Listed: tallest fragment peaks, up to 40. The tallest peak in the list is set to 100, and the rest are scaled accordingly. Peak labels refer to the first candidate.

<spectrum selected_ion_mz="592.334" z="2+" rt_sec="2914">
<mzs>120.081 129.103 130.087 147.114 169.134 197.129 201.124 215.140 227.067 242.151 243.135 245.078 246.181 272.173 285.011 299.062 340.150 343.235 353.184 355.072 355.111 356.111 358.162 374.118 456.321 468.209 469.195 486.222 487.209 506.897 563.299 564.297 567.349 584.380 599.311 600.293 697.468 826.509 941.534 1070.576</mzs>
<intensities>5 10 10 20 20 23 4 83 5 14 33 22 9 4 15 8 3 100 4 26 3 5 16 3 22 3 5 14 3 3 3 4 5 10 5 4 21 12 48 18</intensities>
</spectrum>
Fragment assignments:
| m/z | ion |
|---|---|
| 147.114 | y_1 +K |
| 246.181 | y_2 +V |
| 343.235 | y_3 +P |
| 456.321 | y_4 +I |
| 584.380 | y_5 +Q |
| 697.468 | y_6 +L |
| 826.509 | y_7 +E |
| 941.534 | y_8 +D |
| 1070.576 | y_9 +E |
| 243.135 | b_2 +IE |
| 358.162 | b_3 +D |
| 487.209 | b_4 +E |
| 600.293 | b_5 +L |
| 129.103 | y_1-H2O |
| 130.087 | y_1-NH3 |
| 567.349 | y_5-NH3 |
| 340.150 | b_3-H2O |
| 469.195 | b_4-H2O |
| 215.140 | a_2 |
| 169.134 | PV-CO internal |
| 197.129 | PV internal |
| 227.067 | ED-H2O internal |
| 242.151 | LQ internal |
| 245.078 | ED internal |
| 486.222 | DELQ internal |
Rank 1: IEDELQIPVK (99%)
Backbone bonds with an ion: 9 of 9
From protein: Adenylosuccinate synthetase isozyme 2 (ADSS2, P30520)
Position in protein: 432-441
Protein's organism: Homo sapiens

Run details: The specimen is from Homo sapiens. Fragmentation was done with HCD.